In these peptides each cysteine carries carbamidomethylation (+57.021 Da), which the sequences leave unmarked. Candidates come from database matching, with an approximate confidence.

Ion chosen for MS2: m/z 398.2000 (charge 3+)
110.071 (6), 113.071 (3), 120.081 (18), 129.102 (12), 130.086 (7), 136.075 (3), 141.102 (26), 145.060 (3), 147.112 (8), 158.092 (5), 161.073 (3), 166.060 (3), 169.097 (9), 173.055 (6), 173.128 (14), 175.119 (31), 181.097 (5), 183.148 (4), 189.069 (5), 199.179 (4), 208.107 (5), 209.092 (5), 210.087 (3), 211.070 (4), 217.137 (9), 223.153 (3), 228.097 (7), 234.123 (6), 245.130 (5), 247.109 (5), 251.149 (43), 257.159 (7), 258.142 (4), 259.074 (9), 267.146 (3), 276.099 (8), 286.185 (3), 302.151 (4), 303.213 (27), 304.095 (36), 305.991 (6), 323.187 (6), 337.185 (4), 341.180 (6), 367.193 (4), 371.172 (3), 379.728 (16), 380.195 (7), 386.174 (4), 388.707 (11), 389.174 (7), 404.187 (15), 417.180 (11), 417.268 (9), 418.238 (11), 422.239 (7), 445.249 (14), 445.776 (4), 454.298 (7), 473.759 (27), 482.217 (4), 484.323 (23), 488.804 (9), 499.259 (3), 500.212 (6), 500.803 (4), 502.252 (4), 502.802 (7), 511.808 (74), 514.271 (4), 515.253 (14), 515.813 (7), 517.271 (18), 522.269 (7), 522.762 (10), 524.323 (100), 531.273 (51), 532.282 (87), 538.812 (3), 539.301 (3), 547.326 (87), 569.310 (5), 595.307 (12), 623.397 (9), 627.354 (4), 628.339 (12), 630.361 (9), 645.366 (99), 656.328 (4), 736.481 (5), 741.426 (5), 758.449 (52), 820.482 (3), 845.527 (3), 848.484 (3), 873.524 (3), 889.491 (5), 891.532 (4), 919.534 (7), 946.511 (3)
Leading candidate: MN(deam)GMLLNDRK
Match confidence: 90%
Elemental formula: C48H85N15O16S2
Precursor mass error: +3.5 ppm
Share of listed intensity explained: 41%
Backbone bonds with an ion: 9 of 9
Residues the ladder does not order: none
Ion assignments: 645.366 is y_5 | 532.282 is y_4 | 758.449 is y_6 | 531.273 is y_9²⁺ | 304.095 is b_3 | 473.759 is y_8²⁺ | 303.213 is y_2 | 379.728 is y_6²⁺ | 445.249 is y_7²⁺ | 515.253 is y_4-NH3 | 129.102 is y_1-H2O | 628.339 is y_5-NH3 | 418.238 is y_3 | 417.180 is internal N(deam)GML | 522.762 is y_9-NH3²⁺ | 147.112 is y_1 | 276.099 is a_3 | 130.086 is y_1-NH3 | 522.269 is y_9-H2O²⁺ | 323.187 is y_5²⁺ | 741.426 is y_6-NH3 | 889.491 is y_7 | 627.354 is y_5-H2O | 514.271 is y_4-H2O | 302.151 is internal GML | 386.174 is internal NDR | 286.185 is y_2-NH3 | 499.259 is internal LNDR | 946.511 is y_8

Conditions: Taxon: Homo sapiens. The sample was digested using trypsin. Fragmentation was carried out by HCD.